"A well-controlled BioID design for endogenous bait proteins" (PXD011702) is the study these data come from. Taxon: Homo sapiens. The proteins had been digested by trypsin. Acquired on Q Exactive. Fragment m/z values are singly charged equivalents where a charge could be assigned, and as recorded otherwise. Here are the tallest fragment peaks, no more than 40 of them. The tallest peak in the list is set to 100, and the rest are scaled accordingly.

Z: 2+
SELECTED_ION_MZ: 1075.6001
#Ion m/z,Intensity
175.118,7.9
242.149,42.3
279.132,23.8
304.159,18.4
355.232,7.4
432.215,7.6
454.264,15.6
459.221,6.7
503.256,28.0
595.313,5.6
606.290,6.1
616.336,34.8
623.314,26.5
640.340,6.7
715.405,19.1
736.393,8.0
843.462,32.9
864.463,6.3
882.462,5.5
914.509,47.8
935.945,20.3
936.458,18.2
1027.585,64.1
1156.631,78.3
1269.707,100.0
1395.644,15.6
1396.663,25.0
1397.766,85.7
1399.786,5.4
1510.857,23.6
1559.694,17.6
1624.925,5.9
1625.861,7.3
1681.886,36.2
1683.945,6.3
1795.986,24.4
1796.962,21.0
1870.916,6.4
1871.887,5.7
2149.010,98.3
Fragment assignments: y(1) +R at 175.12; y(2) +E at 304.16; y(3) +Q at 432.22; y(4) +A at 503.26; y(5) +L at 616.34; y(6) +V at 715.41; y(7) +Q at 843.46; y(8) +A at 914.51; y(9) +L at 1027.59; y(10) +E at 1156.63; y(11) +L at 1269.71; y(12) +Q at 1397.77; y(13) +L at 1510.86; y(14) +N at 1624.93; y(16) +NG at 1795.99; b(2) +LQ at 242.15; b(3) +L at 355.23; b(6) +NGN at 640.34; b(6)-NH3 at 623.31; b(7)-NH3 at 736.39; b(8)-NH3 at 864.46
Best match: LQLNGNLQLELAQVLAQER
Certainty: 99%
Runners-up: none in contention
Modifications: none | Formula: C93H160N28O30 | Theoretical neutral mass: 2149.1855 Da | Error: +0.1 ppm | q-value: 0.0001 | Protein: Fatty acid synthase (FASN, P49327) | Protein positions: 1188-1206 | Species: Homo sapiens | Observed mass: 2149.186 Da | Stretches of unproven order: L1-Q2, N4-G5